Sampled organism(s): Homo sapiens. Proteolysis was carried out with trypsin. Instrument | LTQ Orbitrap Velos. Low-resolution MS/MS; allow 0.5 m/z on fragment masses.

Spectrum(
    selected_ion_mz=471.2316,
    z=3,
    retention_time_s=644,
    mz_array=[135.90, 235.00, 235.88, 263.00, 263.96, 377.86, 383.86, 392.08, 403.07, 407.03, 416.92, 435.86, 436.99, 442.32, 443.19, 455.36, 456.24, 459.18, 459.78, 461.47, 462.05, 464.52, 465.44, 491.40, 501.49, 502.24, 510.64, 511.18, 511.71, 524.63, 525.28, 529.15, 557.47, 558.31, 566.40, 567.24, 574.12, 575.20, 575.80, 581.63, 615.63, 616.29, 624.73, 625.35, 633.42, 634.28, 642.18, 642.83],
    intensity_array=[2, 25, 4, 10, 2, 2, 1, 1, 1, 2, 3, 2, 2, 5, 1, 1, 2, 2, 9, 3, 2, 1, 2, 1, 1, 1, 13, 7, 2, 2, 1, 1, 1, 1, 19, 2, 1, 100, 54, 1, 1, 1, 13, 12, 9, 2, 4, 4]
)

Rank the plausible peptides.
YVEHSVRYQCK
How sure: 0.99

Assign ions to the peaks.
442.32,y7^2
510.64,y8^2
575.20,y9^2
263.00,b2
633.42,b10^2
566.40,y9-18^2
235.00,a2

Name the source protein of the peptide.
Haptoglobin (HP, P00738), residues 43 to 53.

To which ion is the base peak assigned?
m/z 575.20 represents y9^2, namely the last 9 residues (EHSVRYQCK), charge 2+.